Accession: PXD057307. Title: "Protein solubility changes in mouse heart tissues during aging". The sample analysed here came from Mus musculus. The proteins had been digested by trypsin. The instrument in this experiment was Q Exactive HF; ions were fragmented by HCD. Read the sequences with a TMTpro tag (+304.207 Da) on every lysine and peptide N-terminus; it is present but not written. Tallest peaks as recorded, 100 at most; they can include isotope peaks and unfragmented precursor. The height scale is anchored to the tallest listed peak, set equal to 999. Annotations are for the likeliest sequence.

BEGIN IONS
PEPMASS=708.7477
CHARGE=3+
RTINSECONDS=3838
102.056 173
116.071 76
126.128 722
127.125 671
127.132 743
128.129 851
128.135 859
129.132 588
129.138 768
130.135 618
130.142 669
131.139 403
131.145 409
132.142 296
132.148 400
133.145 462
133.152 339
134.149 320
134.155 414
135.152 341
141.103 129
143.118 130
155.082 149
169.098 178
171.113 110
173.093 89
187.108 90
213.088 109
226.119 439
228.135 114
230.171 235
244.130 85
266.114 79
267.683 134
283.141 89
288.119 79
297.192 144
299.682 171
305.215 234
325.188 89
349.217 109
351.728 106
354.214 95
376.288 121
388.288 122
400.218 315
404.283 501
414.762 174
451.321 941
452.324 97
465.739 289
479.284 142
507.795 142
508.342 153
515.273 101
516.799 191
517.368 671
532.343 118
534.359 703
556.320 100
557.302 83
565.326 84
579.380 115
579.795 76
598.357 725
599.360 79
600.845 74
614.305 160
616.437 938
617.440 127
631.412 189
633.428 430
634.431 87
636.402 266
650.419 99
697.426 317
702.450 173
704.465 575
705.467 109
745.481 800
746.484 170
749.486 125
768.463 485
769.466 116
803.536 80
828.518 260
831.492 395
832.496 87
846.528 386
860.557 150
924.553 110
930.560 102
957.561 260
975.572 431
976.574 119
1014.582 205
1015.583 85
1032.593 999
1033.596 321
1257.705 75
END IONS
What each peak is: 451.321 = y1+ | 598.357 = y2+ | 299.682 = y2++ | 697.426 = y3+ | 349.217 = y3++ | 768.463 = y4+ | 924.553 = y6+ | 404.283 = b1+ | 517.368 = b2+ | 616.437 = b3+ | 745.481 = b4+ | 846.528 = b5+ | 975.572 = b6+ | 1032.593 = b7+ | 1257.705 = b10+ | 534.359 = y2-CH4SO+ | 267.683 = y2-CH4SO++ | 633.428 = y3-CH4SO+ | 704.465 = y4-CH4SO+ | 803.536 = y5-CH4SO+ | 860.557 = y6-CH4SO+ | 828.518 = b5-H2O+ | 957.561 = b6-H2O+ | 1014.582 = b7-H2O+ | 376.288 = a1+ | 141.103 = internal PA-CO | 143.118 = internal VA-CO | 155.082 = internal GP | 169.098 = internal PA | 171.113 = internal VA | 226.119 = internal GPA | 228.135 = internal AGV | 283.141 = internal GPAG | 288.119 = internal TEG | 325.188 = internal PAGV | 102.056 = imm(E) | 305.215 = cleaved tag | 126.128 = reporter | 127.125 = reporter | 127.132 = reporter | 128.129 = reporter | 128.135 = reporter | 129.132 = reporter | 129.138 = reporter | 130.135 = reporter | 130.142 = reporter | 131.139 = reporter | 131.145 = reporter | 132.142 = reporter | 132.148 = reporter | 133.145 = reporter | 133.152 = reporter | 134.149 = reporter | 134.155 = reporter | 135.152 = reporter | 452.324 = y1+ isotope | 599.360 = y2+ isotope | 617.440 = b3+ isotope | 634.431 = y3-CH4SO+ isotope | 705.467 = y4-CH4SO+ isotope | 746.484 = b4+ isotope | 769.466 = y4+ isotope | 976.574 = b6+ isotope | 1015.583 = b7-H2O+ isotope | 1033.596 = b7+ isotope
Sequence: VLVETEGPAGVAVM(+15.99)K (99%)
Formula: C82[13C]14H164N18[15N]4O28S
Calculated mass: 2123.2157 Da
Share of listed intensity explained: 83%
Bonds covered: 13 of 14
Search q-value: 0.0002
Protein's organism: Mus musculus
Observed mass: 2123.221 Da